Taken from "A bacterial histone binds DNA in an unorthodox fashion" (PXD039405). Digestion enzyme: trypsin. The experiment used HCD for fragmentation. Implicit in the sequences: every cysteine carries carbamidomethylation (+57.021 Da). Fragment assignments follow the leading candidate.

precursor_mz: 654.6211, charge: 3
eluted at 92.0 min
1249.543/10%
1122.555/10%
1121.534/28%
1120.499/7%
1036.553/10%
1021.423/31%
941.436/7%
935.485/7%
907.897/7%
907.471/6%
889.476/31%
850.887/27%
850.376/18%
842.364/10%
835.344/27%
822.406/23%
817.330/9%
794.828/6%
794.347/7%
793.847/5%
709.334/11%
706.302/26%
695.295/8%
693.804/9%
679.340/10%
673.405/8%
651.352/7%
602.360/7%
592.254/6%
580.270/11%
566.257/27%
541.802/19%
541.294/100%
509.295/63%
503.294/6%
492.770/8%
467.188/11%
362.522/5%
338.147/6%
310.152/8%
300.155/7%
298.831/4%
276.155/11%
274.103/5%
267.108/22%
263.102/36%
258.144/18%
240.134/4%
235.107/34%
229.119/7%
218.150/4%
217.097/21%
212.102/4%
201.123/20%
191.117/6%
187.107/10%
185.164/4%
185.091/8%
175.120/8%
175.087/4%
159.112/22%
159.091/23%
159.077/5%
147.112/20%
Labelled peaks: 147.112 [y1]; 159.091 [immonium W]; 235.107 [a2]; 258.144 [y2-18]; 263.102 [b2]; 276.155 [y2]; 300.155 [int(DIA)]; 338.147 [int(AEH)]; 467.188 [int(AEHE)]; 592.254 [y5]; 693.804 [y11^2+]; 706.302 [y6]; 793.847 [y13^2+]; 794.347 [y13^2+ isotope]; 817.330 [y7-18]; 835.344 [y7]; 842.364 [b7]; 850.376 [y14^2+]; 907.897 [y15^2+]; 941.436 [b8]; 1021.423 [y8]; 1120.499 [y9]; 1249.543 [y10]
Likeliest peptide: FDIAEHEVWENNSDEK
Certainty: confident
Calculated mass: 1960.8439 Da; Precursor error: -1.2 ppm; Matched intensity: 36%; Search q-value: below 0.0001; Residues the ladder does not order: A4-E5, N12-D14